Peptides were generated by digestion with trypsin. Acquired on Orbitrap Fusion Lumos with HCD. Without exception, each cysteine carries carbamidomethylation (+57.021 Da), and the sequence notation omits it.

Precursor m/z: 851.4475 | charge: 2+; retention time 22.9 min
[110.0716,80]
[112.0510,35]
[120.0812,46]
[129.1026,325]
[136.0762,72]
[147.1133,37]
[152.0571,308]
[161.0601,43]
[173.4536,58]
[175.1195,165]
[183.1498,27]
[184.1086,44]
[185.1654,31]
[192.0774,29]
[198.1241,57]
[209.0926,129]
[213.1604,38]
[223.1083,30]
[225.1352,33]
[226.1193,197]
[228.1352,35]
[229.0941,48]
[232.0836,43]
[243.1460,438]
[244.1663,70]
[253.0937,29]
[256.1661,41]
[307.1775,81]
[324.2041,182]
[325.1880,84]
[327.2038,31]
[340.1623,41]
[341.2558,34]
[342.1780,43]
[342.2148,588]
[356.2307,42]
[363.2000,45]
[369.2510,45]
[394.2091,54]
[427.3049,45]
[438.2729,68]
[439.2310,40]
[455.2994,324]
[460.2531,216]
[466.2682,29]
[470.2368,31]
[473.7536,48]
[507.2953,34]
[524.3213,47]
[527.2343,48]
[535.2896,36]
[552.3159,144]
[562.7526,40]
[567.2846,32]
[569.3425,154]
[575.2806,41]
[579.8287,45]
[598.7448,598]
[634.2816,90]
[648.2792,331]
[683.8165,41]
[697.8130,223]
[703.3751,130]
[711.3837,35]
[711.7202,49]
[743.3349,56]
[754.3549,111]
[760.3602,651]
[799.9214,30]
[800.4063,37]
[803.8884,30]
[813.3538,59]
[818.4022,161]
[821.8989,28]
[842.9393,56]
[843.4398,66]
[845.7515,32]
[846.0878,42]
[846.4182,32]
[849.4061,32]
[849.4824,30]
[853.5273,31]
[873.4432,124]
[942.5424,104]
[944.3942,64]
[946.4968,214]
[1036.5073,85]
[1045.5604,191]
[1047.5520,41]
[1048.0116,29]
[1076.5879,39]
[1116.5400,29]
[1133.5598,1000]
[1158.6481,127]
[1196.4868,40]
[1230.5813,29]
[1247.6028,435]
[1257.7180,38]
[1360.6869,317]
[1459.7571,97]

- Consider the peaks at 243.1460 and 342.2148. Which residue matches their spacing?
  Observed 99.0688, residue mass 99.0684, matched to valine (V).

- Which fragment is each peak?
  136.08 [Imm-Y], 175.12 [y1], 185.17 [int VI-CO], 213.16 [int VI], 225.14 [b2-H2O], 226.12 [b2-NH3], 228.14 [int IN], 243.15 [b2], 324.20 [b3-H2O], 325.19 [b3-NH3], 327.20 [int VIN], 341.26 [int KVI], 342.21 [b3], 363.20 [y3], 427.30 [a4], 438.27 [b4-NH3], 455.30 [b4], 552.32 [b5-NH3], 567.28 [y10²⁺], 569.34 [b5], 743.33 [y7-NH3], 760.36 [y7], 842.94 [precursor-NH3²⁺], 843.44 [precursor-NH3²⁺+i], 873.44 [y8], 942.54 [b8], 1036.51 [y9], 1116.54 [y10-NH3], 1133.56 [y10], 1230.58 [y11-NH3], 1247.60 [y11], 1360.69 [y12], 1459.76 [y13]

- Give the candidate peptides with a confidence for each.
  NKVINPYLPGNESTR [99%]